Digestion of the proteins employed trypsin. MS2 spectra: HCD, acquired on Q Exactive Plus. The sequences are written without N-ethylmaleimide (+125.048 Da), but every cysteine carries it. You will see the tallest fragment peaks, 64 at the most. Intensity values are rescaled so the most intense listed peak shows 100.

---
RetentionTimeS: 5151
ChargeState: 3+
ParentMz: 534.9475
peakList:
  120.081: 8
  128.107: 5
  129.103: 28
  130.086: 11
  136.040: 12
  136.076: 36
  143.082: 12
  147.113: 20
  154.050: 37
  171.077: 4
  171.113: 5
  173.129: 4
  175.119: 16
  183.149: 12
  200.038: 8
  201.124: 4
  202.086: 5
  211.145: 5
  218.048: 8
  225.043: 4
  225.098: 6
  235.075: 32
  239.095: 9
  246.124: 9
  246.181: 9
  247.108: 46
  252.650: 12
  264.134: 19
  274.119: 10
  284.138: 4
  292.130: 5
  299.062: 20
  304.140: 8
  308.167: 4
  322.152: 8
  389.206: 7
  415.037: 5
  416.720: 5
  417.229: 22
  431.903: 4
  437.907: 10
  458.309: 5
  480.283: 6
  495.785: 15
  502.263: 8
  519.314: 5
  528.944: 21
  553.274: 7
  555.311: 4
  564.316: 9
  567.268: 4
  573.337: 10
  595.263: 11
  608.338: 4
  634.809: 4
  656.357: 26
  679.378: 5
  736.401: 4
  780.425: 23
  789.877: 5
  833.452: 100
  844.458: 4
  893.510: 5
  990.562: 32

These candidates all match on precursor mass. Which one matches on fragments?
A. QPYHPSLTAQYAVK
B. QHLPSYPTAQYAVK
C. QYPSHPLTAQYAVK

Option C: QYPSHPLTAQYAVK. Compare the matched b and y ions: 7 for A, 6 for B and 12 for C.

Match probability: 0.99
Assignments: [(129.10, "y1-H2O+"), (130.09, "y1-NH3+"), (136.08, "Imm-Y"), (147.11, "y1+"), (246.18, "y2+"), (264.13, "a2+"), (274.12, "b2-H2O+"), (292.13, "b2+"), (304.14, "int(PSH-H2O)"), (322.15, "int(PSH)"), (437.91, "y12+++"), (480.28, "y4+"), (495.79, "y9++"), (528.94, "p-H2O+++"), (553.27, "b10-H2O++"), (555.31, "y10-H2O++"), (564.32, "y10++"), (595.26, "b5-H2O+"), (608.34, "y5+"), (634.81, "b11-H2O++"), (656.36, "y12++"), (679.38, "y6+"), (780.43, "y7+"), (893.51, "y8+"), (990.56, "y9+")]